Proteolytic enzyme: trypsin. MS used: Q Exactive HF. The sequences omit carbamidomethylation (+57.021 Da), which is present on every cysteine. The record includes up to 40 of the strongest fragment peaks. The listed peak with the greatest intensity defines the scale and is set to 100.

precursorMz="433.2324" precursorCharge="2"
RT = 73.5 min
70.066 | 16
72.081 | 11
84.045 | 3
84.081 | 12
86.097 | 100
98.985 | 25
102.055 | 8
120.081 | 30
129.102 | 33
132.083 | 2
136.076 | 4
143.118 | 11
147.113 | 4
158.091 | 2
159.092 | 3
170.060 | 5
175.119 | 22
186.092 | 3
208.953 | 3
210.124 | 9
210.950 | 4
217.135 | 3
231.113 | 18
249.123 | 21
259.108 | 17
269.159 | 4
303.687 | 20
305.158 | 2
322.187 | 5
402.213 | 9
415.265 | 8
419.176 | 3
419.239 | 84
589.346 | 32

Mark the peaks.
mz,ion
70.07,immonium P
84.05,immonium E-18
86.10,immonium L/I
102.06,a1
120.08,immonium F
158.09,y1-17
175.12,y1
249.12,a2
259.11,b2-18
305.16,y2-17
322.19,y2
402.21,y3-17
419.24,y3
589.35,y5

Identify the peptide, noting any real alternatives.
EFGLPFR
Probability correct: 0.98
Next best: n/a